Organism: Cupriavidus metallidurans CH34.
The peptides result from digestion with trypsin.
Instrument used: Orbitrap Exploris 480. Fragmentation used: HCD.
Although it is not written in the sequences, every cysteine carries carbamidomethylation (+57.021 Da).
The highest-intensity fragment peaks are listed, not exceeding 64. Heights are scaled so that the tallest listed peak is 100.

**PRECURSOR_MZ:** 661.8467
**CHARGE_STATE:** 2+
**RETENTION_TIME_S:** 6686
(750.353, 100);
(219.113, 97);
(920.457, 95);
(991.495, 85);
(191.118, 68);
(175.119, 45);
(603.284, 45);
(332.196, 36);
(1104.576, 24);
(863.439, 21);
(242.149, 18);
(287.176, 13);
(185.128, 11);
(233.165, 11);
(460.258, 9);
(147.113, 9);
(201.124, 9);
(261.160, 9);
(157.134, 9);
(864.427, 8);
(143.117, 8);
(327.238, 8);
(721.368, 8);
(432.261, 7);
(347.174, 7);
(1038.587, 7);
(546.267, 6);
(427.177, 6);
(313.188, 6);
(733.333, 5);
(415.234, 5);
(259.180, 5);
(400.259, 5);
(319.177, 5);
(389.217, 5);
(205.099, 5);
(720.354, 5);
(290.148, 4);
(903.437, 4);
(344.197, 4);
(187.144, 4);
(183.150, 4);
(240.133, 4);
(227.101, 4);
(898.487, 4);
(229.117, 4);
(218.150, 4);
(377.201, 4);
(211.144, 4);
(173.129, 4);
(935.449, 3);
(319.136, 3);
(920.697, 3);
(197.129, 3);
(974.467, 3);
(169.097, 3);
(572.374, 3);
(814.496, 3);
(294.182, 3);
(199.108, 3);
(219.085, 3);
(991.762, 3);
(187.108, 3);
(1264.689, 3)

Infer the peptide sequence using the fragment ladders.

The precursor appears at m/z 661.8467 with charge 2+; its neutral mass is 1321.679 Da.

Series: y; read from: C-terminus; start: water plus a proton (19.018):
y1 175.119: +156.101 = R
y2 290.148: +115.029 = D
y 546.267: +256.119 = a mass that would fit Q + Q
y 603.284: +57.017 = G
y 750.353: +147.069 = F
y 863.439: +113.086 = L/I
y 920.457: +57.018 = G
y 991.495: +71.038 = A
y 1104.576: +113.081 = L/I
MH+ minus the last y ion: 218.11 = a gap consistent with A + F

b series (read from the N-terminus; start 1.007, a proton):
b2 219.113: +218.106 = a gap consistent with A + F
b3 332.196: +113.083 = L/I
b 460.258: +128.062 = a gap consistent with Q, or A + G

Putting the steps together: [218.106 Da]LAGLFG[256.119 Da]DR. This is not a full sequence. Each L may be isoleucine.

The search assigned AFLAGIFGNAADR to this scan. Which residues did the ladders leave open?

218.106 Da is AF, whose residues add up to 218.106.
256.119 Da is NAA, whose residues add up to 256.117.
Total: 1321.678 Da calculated, 1321.679 Da from the precursor.

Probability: 0.99
Interpreted peaks: 157.134 (internal LA-CO); 175.119 (y1); 185.128 (internal LA); 191.118 (a2); 205.099 (internal FG); 219.113 (b2); 233.165 (internal FL-CO); 242.149 (internal LAG); 261.160 (internal FL); 290.148 (y2); 332.196 (b3); 389.217 (internal FLAG); 432.261 (a5); 460.258 (b5); 546.267 (y5); 603.284 (y6); 750.353 (y7); 863.439 (y8); 903.437 (y9-NH3); 920.457 (y9); 974.467 (y10-NH3); 991.495 (y10); 1104.576 (y11)